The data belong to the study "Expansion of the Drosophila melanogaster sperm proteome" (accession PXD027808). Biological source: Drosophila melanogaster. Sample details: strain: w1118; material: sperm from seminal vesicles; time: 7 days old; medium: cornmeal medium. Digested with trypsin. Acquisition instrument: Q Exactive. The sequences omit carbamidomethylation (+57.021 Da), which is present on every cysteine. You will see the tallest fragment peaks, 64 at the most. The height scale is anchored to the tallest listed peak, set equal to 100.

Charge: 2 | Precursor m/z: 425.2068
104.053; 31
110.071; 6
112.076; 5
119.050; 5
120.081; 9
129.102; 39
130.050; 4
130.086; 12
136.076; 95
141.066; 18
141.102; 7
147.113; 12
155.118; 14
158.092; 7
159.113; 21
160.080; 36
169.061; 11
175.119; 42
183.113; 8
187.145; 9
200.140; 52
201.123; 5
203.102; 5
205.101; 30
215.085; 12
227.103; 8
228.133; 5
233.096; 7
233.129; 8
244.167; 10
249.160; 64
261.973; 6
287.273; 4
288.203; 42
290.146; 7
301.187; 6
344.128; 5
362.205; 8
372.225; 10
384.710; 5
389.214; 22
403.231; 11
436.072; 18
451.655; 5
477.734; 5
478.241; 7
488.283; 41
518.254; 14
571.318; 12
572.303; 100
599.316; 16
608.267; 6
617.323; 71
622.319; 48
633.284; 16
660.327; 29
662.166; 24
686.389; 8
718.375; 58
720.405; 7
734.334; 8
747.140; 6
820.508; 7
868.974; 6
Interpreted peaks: 104.053 -> M immonium, 158.092 -> y1-NH3, 175.119 -> y1, 205.101 -> a2, 215.085 -> b2-H2O, 233.096 -> b2, 290.146 -> y2, 344.128 -> b3-H2O, 389.214 -> y3, 488.283 -> y4, 599.316 -> y5-H2O, 617.323 -> y5, 718.375 -> y6
Leading candidate: MTEVVDR (confidence 90%)
Formula: C34H60N10O13S; Calculated mass: 848.4062 Da; Cleavages seen: 6 of 6; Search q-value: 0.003; Protein match: Dynein-1, subspecies f (Dhc98D, Q9VAV5); Position in protein: 1199-1205; Precursor neutral mass: 848.399 Da; Residues whose order the peaks leave open: none